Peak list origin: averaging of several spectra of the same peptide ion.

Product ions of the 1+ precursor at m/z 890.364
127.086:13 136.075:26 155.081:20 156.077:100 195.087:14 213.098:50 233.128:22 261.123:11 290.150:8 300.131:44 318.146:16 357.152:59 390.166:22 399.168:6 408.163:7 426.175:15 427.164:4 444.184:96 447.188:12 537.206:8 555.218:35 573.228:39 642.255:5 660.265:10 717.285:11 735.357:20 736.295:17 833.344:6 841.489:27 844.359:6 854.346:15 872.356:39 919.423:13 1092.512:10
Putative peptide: GPYESGSGH, almost certain
Modifications: none; Elemental formula: C37H51N11O15; Cleavages seen: 8 of 8; Protein: Hornerin (HRNR, Q86YZ3); Order not shown by the fragments: none
Marked peaks:
127.086 13 a2
136.075 26 immonium Y
155.081 20 b2
156.077 100 y1
195.087 14 y2-H2O
213.098 50 y2
233.128 22 internal-PY-CO
261.123 11 internal-PY
290.150 8 a3
300.131 44 y3
318.146 16 b3
357.152 59 y4
390.166 22 internal-PYE
399.168 6 unknown
408.163 7 unknown
426.175 15 y5-H2O
427.164 4 unknown
444.184 96 y5
447.188 12 b4
537.206 8 unknown
555.218 35 y6-H2O
573.228 39 y6
642.255 5 unknown
660.265 10 b7-H2O
717.285 11 b8-H2O
735.357 20 unknown
736.295 17 y7
833.344 6 y8
841.489 27 unknown
844.359 6 unknown
854.346 15 unknown
872.356 39 p-H2O
919.423 13 unknown
1092.512 10 unknown

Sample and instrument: Species sampled: Homo sapiens. Precursors were fragmented using HCD.